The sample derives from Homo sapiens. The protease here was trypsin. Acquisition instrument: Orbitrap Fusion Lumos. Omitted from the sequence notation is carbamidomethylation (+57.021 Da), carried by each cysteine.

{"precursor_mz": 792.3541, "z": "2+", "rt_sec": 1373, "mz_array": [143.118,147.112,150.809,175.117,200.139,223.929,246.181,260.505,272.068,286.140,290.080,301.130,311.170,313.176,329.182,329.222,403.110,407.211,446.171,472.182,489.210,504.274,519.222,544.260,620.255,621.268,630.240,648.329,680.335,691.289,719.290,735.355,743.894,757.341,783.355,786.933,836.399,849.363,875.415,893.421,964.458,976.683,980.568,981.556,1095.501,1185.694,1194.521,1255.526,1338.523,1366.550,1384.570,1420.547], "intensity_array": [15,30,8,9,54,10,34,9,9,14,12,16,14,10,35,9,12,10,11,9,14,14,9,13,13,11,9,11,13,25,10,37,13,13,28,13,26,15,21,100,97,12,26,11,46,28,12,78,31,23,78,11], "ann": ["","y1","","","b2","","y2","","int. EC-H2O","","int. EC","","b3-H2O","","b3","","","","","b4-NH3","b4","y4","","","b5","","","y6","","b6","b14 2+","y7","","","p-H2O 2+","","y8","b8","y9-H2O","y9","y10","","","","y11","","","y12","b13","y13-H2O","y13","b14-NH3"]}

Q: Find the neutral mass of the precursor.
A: The m/z less the proton mass (1.00728), all multiplied by 2, is 1582.694 Da.

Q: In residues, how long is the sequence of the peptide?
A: 15 amino acid residues.

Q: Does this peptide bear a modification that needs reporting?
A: No modifications to list.

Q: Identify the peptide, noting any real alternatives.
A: {"AKECMAGTSGSEEVK": 0.99}

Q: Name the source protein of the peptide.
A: Kinectin (KTN1, Q86UP2), residues 1102 to 1116.